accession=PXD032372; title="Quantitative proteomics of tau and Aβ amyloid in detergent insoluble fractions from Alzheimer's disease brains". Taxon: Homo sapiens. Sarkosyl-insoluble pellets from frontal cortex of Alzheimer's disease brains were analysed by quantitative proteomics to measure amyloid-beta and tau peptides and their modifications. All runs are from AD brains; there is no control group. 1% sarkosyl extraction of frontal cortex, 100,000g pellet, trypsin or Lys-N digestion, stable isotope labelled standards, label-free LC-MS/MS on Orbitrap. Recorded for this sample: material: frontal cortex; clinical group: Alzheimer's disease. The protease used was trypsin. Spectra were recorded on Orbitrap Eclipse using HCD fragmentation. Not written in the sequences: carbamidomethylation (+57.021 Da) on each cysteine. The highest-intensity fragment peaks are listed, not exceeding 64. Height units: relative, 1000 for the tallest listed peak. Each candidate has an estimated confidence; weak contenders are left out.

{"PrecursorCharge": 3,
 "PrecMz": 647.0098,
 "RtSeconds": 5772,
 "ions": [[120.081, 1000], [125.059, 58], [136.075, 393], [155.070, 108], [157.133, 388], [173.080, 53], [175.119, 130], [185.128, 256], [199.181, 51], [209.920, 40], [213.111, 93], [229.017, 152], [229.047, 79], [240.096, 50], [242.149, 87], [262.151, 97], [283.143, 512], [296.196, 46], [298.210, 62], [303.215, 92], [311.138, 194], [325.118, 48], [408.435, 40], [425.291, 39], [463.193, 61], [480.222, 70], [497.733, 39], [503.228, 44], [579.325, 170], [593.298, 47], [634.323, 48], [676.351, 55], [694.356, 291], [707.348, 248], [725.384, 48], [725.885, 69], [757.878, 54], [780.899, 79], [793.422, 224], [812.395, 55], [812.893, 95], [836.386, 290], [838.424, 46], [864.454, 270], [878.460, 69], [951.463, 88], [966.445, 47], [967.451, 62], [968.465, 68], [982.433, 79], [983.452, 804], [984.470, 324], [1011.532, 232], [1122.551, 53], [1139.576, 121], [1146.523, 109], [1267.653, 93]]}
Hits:
  ALLQM[+15.9949]VQQFAVDFEKR: 99%
Modified residues: oxidation on M5
Theoretical neutral mass: 1938.0033 Da
Share of listed intensity explained: 44%
Cleavages seen: 11 of 15
Precursor neutral mass: 1938.008 Da
Peak assignments: 120.08 = imm F, 157.13 = a2, 175.12 = y1, 185.13 = b2, 242.15 = int. LQ, 298.21 = b3, 303.22 = y2, 503.23 = int. QM[+15.9949]VQ, 579.33 = y4, 634.32 = y10^2+, 676.35 = y5-H2O, 694.36 = y5, 793.42 = y6, 812.40 = y13-H2O^2+, 812.89 = y13-NH3^2+, 864.45 = y7, 1011.53 = y8, 1122.55 = y9-NH3, 1139.58 = y9, 1267.65 = y10